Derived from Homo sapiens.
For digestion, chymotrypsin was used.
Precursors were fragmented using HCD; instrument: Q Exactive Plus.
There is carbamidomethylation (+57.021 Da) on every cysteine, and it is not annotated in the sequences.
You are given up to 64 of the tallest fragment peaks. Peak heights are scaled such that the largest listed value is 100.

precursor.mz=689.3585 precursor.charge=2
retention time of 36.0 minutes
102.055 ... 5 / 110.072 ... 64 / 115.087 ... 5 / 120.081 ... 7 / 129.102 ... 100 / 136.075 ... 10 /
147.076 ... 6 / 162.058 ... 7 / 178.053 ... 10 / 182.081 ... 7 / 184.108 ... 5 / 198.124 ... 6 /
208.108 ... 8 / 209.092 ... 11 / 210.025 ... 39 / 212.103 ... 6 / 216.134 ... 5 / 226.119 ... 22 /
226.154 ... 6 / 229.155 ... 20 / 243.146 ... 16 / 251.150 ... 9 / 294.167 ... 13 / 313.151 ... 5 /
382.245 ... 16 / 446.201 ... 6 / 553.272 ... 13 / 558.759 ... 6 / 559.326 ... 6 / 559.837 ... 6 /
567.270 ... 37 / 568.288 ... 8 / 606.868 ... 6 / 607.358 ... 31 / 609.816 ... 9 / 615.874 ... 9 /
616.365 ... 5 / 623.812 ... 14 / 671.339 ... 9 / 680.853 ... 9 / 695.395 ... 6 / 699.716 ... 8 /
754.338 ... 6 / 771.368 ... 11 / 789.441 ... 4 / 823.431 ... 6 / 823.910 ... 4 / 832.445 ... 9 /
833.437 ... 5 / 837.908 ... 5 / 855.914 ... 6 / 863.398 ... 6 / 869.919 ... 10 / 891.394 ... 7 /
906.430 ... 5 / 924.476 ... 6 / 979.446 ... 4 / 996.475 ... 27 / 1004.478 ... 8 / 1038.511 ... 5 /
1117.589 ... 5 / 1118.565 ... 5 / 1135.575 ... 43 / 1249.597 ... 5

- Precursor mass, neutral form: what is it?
  Multiplying (m/z − 1.00728) by 2 gives a neutral mass of 1376.702 Da.

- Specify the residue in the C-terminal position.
  That is leucine or isoleucine (L/I).

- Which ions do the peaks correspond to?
    382.245 y3 +HLL
  607.358 y5 +PQ
  823.431 y7 +SE
  924.476 y8 +T
  1038.511 y9 +N
  1135.575 y10 +P
  568.288 y10++
  243.146 b2 +KN
  771.368 b7
  996.475 b9 +PQ
  567.270 b10++ +H
  623.812 b11++ +L
  226.119 b2-NH3
  313.151 b6-NH3++
  754.338 b7-NH3
  979.446 b9-NH3
  558.759 b10-NH3++
  680.853 p-NH3++
  184.108 int(NP-CO)
  212.103 int(NP)
  251.150 int(HL)
  102.055 imm E
  110.072 imm H

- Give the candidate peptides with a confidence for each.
  * KNPNTSEPQHLL: 99%

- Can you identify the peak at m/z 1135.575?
  You are looking at y10 at m/z 1135.575, which corresponds to the last 10 residues (PNTSEPQHLL), charge 1+.

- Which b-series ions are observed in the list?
  b2, b7, b9, b10 and b11.